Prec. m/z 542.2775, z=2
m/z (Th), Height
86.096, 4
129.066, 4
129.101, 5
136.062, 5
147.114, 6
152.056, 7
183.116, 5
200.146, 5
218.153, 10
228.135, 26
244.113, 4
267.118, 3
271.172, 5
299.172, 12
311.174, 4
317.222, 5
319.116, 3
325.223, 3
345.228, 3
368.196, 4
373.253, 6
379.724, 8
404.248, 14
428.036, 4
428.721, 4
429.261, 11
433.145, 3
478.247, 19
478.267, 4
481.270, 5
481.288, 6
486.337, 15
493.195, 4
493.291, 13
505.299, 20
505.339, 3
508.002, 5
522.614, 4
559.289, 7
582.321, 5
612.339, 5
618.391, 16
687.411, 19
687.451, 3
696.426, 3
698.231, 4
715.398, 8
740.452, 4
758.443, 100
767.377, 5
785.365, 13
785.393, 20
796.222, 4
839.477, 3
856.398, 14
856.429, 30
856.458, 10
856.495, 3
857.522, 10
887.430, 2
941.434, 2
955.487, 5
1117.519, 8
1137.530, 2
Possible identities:
* GAVAS[Phospho]LTSVAK, probability 99%
Mods: phosphorylation on S5
Share of listed intensity explained: 65%
Bond coverage: 9 of 10
Identified fragments:
m/z 86.096: imm. L/I
m/z 129.066: b2
m/z 147.114: y1
m/z 218.153: y2
m/z 228.135: b3
m/z 299.172: b4
m/z 317.222: y3
m/z 368.196: b5-H3PO4
m/z 379.724: y8-H3PO4^2
m/z 404.248: y4
m/z 429.261: y9-H3PO4^2
m/z 478.247: y9^2
m/z 481.270: b6-H3PO4
m/z 493.291: parent-H3PO4^2
m/z 505.299: y5
m/z 582.321: b7-H3PO4
m/z 618.391: y6
m/z 687.411: y7-H3PO4
m/z 758.443: y8-H3PO4
m/z 767.377: y7-H2O
m/z 785.393: y7
m/z 839.477: b10-H3PO4
m/z 856.429: y8
m/z 857.522: y9-H3PO4
m/z 955.487: y9

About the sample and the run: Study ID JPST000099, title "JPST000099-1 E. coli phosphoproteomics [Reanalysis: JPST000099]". Species of origin: Escherichia coli. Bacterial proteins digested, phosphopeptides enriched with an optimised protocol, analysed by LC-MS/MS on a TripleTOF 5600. Recorded for this sample: extract: phosphopeptide enrichment. For digestion, trypsin was used. Instrument used: TripleTOF 5600.